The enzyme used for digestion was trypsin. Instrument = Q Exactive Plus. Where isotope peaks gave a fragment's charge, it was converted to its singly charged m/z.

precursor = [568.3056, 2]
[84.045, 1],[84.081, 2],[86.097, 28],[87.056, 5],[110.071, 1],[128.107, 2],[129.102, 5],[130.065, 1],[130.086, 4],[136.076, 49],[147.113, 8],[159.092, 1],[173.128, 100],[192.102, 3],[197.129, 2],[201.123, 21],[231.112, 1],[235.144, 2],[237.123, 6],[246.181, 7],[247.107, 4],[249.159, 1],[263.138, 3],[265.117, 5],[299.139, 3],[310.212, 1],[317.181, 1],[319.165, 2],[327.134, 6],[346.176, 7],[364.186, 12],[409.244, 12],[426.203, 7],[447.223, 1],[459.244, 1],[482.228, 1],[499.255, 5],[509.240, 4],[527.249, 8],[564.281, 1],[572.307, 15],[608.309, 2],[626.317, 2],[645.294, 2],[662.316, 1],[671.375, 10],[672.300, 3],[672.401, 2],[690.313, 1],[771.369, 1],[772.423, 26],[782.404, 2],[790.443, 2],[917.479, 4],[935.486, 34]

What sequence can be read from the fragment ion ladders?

Precursor: m/z 568.3056; charge: 2+; neutral mass: 1134.597 Da.

y series | from C-terminus | start H2O + H+ (19.018):
y1 147.113: +128.095 = K
y2 246.181: +99.068 = V
y3 409.244: +163.063 = Y
y4 572.307: +163.063 = Y
y5 671.375: +99.068 = V
y6 772.423: +101.048 = T
y7 935.486: +163.063 = Y
Mass difference, last y ion to MH+: 200.12 = a gap consistent with L/I + S, or T + V

b ions, from the N-terminus, starting at a proton (1.007):
b2 201.123: +200.116 = a gap consistent with L/I + S, or T + V
b3 364.186: +163.063 = Y

What the steps support is [gap 200.116]YTVYYVK; they leave the rest open.

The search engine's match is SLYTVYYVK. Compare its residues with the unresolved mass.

SL weighs 200.116, for the gap of 200.116.
Whole peptide: calculated 1134.596 Da, measured 1134.597.

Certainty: 99%
What each peak is:
| m/z | ion |
|---|---|
| 84.081 | K-NH3 immonium |
| 86.097 | L/I immonium |
| 129.102 | y1-H2O |
| 130.086 | y1-NH3 |
| 136.076 | Y immonium |
| 147.113 | y1 |
| 173.128 | a2 |
| 201.123 | b2 |
| 235.144 | internal-VY-CO |
| 237.123 | internal-YT-CO |
| 246.181 | y2 |
| 247.107 | internal-YT-H2O |
| 263.138 | internal-VY |
| 265.117 | internal-YT |
| 299.139 | internal-YY-CO |
| 327.134 | internal-YY |
| 346.176 | b3-H2O |
| 364.186 | b3 |
| 409.244 | y3 |
| 426.203 | internal-VYY |
| 447.223 | b4-H2O |
| 459.244 | y7-H2O^2+ |
| 527.249 | internal-YTVY |
| 572.307 | y4 |
| 671.375 | y5 |
| 772.423 | y6 |
| 917.479 | y7-H2O |
| 935.486 | y7 |